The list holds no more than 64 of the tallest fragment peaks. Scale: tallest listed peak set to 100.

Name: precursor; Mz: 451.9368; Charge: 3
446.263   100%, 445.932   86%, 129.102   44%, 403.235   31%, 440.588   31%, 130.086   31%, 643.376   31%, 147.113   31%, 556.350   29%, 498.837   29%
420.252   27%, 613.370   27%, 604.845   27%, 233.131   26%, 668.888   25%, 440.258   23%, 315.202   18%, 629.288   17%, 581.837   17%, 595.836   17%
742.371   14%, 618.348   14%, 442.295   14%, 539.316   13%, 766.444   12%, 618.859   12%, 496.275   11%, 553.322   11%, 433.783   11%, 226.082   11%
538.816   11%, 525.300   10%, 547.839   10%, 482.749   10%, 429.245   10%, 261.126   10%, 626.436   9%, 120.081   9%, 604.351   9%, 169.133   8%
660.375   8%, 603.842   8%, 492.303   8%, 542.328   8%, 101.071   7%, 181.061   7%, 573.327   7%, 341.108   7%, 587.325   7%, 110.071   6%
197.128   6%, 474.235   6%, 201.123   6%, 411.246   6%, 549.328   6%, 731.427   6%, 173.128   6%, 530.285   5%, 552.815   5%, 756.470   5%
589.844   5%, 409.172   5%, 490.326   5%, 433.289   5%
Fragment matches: y1 +K 147.11 | y5 626.44 | y7^2 +TR 442.30 | y8^2 +L 498.84 | y9^2 +D 556.35 | y10^2 +N 613.37 | b10^2 604.35 | y1-H2O 129.10 | y1-NH3 130.09 | y7-H2O^2 433.29 | y7-NH3^2 433.78 | y8-NH3^2 490.33 | y9-NH3^2 547.84 | b2-NH3 226.08 | b3-NH3 341.11 | b8-NH3^2 482.75 | b10-NH3^2 595.84 | a1 101.07 | parent-H2O^3 445.93 | parent-NH3^3 446.26
Best hit: QNDLTRPRILK
P(correct): 99%
Competing matches: none
Modifications: none
Chemical formula: C58H104N20O17
Calculated monoisotopic mass: 1352.7888 Da
Error: -0.2 ppm
Share of listed intensity explained: 47%
Organism: Homo sapiens
Measured neutral mass: 1352.789 Da
Looks chimeric with: M[Oxidation]LTINPAK (2+), giving b2 261.13 | y3 315.20 | y4 429.25 | y5 542.33 | y6 643.38

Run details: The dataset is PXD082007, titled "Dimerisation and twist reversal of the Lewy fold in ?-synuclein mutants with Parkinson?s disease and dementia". Taxon: Homo sapiens. Conditions of this sample: material: brain; extract: sarkosyl-insoluble fraction; method: label-free LC-MS/MS, Q Exactive Plus. Proteolytic enzyme: trypsin. The fragments were produced by HCD.